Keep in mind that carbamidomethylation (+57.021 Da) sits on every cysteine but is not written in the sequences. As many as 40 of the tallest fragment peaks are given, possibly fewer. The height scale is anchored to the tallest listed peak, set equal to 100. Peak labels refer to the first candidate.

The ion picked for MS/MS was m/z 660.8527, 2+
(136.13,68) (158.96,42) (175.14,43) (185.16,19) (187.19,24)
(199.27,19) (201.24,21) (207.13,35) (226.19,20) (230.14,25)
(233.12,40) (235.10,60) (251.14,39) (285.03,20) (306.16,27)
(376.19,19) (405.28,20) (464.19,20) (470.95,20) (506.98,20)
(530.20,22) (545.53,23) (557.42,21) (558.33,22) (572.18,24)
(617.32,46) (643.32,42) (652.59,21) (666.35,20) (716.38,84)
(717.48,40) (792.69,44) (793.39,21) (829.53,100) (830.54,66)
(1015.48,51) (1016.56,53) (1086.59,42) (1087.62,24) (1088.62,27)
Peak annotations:
y1 175.14
y5 617.32
y6 716.38
y7 829.53
y8 1015.48
y9 1086.59
b2 235.10
b3 306.16
a2 207.13
a4 464.19
p-NH3²⁺ 652.59
W immonium 158.96
y6 isotope 717.48
y7 isotope 830.54
y9 isotope 1087.62
Top candidate: YAAWIVEIAER
ID confidence: 99%
Alternative assignments: nothing close
Modifications: none | Chemical formula: C62H93N15O17 | Theoretical neutral mass: 1319.6874 Da | Precursor error: +2.6 ppm | Backbone bonds with an ion: 6 of 10 | Observed mass: 1319.691 Da | Order not fixed by the main ion series: Y1-A2, E7-E10

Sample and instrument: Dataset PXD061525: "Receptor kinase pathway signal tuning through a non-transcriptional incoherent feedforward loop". In terms of species, the sample is from Arabidopsis thaliana. Conditions of this sample: treatment: CLE45 peptide; material: seedlings; dose: 20 nM; time: 2 h treatment; extract: anti-GFP immunoprecipitate, MAKR5 gel band 60-100 kDa. The digesting enzyme was trypsin. Instrument of acquisition: Orbitrap Fusion. The fragment scans are low resolution (about ±0.5 m/z).